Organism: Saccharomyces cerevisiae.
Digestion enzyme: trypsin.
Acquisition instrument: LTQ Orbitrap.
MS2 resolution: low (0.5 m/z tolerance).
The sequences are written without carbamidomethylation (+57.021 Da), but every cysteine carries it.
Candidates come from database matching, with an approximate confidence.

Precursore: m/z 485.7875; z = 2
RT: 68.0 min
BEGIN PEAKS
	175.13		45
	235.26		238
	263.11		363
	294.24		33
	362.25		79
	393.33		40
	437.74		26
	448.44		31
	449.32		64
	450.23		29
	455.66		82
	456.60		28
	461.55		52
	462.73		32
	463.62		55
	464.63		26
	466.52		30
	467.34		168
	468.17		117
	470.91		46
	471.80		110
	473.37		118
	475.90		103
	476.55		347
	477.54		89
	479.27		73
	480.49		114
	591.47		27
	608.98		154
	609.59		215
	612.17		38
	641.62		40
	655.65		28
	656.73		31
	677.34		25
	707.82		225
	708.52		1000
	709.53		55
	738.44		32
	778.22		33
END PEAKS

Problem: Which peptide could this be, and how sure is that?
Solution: VYVESVLR[+6.0201] [secure]

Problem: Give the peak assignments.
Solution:
294.24	y2
393.33	y3
480.49	y4
609.59	y5
708.52	y6
263.11	b2
362.25	b3
677.34	b6
591.47	y5-H2O
473.37	b4-H2O
235.26	a2
476.55	prec-H2O(2+)
709.53	y6 M+1

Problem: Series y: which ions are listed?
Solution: y2, y3, y4, y5 and y6.

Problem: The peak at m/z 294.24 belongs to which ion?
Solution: The annotation at m/z 294.24 is y2, which stands for the last 2 residues (LR), charge 1+.

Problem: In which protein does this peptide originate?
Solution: V-type proton ATPase subunit C (VMA5, P31412), residues 311 to 318.

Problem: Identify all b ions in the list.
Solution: b2, b3 and b6.